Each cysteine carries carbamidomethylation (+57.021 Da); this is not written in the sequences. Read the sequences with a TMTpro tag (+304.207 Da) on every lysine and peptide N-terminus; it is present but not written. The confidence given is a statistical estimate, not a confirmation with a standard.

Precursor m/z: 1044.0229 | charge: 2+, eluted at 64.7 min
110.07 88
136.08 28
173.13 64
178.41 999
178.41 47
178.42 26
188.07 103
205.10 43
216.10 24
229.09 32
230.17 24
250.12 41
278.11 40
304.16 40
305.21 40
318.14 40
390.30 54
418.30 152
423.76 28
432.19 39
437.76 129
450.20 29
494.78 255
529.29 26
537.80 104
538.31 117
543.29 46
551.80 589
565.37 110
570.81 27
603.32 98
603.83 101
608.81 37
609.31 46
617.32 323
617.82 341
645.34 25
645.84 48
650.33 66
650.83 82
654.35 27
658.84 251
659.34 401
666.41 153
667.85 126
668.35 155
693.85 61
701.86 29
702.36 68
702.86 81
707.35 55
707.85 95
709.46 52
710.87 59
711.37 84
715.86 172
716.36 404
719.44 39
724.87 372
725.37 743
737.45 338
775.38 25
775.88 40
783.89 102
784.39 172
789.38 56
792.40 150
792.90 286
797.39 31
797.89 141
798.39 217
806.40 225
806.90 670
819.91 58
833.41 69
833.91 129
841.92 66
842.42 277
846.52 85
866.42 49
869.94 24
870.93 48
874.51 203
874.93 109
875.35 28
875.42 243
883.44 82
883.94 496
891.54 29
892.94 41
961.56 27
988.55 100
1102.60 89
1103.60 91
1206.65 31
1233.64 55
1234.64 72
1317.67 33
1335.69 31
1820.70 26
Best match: LFTAHNNMTNYATVW [99%]
Mods: only the fixed ones; Molecular formula: C89[13C]7H140N22[15N]2O26S; Theoretical neutral mass: 2086.0267 Da; Error: +2.2 ppm; Intensity explained: 48%; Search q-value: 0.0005; Source protein: ATP-dependent RNA helicase A (DHX9, Q08211); Order not shown by the fragments: none
Matched peaks: b7^2 = 551.80; b10-NH3^2 = 716.36; b9-H2O^2 isotope = 659.34; b10^2 = 724.87; b8^2 isotope = 617.82; b4 = 737.45; b8^2 = 617.32; b9-H2O^2 = 658.84; b11^2 = 806.40; b11-NH3^2 isotope = 798.39; b5 = 874.51; b10-H2O^2 = 715.86; b9^2 isotope = 668.35; b3 = 666.41; b1 = 418.30; b11-NH3^2 = 797.89; b12-NH3^2 isotope = 833.91; b9^2 = 667.85; b2 = 565.37; b6 = 988.55; b7 isotope = 1103.60; b7 = 1102.60; immonium H = 110.07; a5 = 846.52; b13-H2O^2 = 883.44; b8 isotope = 1234.64; b12-NH3^2 = 833.41; b12^2 = 841.92; b8 = 1233.64; a1 = 390.30; a4 = 709.46; b7-NH3^2 = 543.29; b8-NH3^2 isotope = 609.31; y1 = 205.10; internal NY-CO = 250.12; y2 = 304.16; whole tag = 305.21; internal NY = 278.11; b4-H2O = 719.44; b8-NH3^2 = 608.81; internal NN = 229.09; b11-H2O^2 = 797.39; internal TNYA = 450.20; immonium Y = 136.08; internal TN = 216.10

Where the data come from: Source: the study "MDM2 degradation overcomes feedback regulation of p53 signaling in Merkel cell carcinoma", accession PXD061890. Taxonomy: Homo sapiens. enzyme=trypsin. Instrument: Orbitrap Fusion Lumos, HCD.